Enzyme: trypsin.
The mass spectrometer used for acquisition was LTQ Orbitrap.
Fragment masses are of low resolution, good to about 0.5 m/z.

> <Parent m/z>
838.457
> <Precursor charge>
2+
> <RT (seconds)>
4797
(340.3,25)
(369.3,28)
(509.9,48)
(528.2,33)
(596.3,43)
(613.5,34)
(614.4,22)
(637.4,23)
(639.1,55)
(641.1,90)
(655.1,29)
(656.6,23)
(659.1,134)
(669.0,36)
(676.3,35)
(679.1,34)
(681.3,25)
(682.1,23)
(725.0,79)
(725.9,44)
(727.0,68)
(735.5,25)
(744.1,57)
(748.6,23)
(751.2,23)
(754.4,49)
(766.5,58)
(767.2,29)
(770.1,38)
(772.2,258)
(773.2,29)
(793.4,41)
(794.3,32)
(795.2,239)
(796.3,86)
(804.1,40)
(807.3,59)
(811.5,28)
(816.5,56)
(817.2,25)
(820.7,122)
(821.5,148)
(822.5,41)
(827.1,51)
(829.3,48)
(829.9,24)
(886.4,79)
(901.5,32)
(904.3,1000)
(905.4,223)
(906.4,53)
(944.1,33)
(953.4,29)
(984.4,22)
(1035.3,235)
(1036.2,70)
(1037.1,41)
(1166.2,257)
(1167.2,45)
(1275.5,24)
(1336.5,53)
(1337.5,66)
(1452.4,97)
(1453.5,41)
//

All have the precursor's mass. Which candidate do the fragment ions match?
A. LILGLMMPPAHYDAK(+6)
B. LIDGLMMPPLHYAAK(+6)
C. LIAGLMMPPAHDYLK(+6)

LILGLMMPPAHYDAK(+6), listed as A. Matched b and y ions per candidate: 16 for A, 4 for B and 3 for C.

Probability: 99%
Identified fragments:
m/z 639.1: y5
m/z 641.1: b6
m/z 772.2: b7
m/z 773.2: b7 M+1
m/z 807.3: y7
m/z 829.3: parent-H2O++
m/z 904.3: y8
m/z 905.4: y8 M+1
m/z 1035.3: y9
m/z 1036.2: y9 M+1
m/z 1166.2: y10
m/z 1167.2: y10 M+1
m/z 1336.5: y12
m/z 1337.5: b12
m/z 1452.4: b13
m/z 1453.5: b13 M+1